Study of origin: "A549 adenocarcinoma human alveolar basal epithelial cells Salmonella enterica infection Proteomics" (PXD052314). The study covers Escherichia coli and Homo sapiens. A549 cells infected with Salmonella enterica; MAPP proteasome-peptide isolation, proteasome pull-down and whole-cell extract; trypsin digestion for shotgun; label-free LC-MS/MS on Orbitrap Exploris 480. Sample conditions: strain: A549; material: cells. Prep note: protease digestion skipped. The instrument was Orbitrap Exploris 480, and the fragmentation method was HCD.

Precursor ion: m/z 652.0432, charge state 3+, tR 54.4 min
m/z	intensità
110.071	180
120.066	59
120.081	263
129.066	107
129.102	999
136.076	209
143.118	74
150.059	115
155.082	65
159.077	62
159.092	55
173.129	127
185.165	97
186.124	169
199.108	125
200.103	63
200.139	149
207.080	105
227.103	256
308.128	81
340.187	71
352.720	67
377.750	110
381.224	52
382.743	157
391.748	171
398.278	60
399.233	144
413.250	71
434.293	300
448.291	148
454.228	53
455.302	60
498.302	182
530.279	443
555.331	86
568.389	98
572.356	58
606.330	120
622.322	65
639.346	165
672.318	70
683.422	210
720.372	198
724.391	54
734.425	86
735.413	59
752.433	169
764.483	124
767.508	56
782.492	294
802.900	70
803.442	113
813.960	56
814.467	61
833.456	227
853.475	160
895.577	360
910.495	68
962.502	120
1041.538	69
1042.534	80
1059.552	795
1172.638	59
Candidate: GAAKAVGKVIPELNGKLTGM - 50%; else GAAKAVGKVLPELNGKLTGM - 50%
The sequence fits with Ile and with Leu.
Measured neutral mass: 1953.108 Da
Assigned peaks for the first candidate:
y1	150.06
y2	207.08
y3	308.13
y6	606.33
y7	720.37
y8	833.46
y9	962.50
y10	1059.55
y10^2	530.28
y11	1172.64
y16^2	813.96
b2	129.07
b3	200.10
b5	399.23
b6	498.30
b7	555.33
b8	683.42
b9	782.49
b9^2	391.75
b10	895.58
b10^2	448.29
y10-H2O	1041.54
y10-NH3	1042.53
b5-H2O	381.22
b9-H2O	764.48
b9-H2O^2	382.74
internal TG	159.08
internal GK	186.12
internal PE-CO	199.11
internal AK	200.14
internal PE	227.10
internal IPE	340.19
internal GKVI	398.28
internal LNGK	413.25
internal PELN	454.23
internal PELNGK	639.35
y16^2 M+1	814.47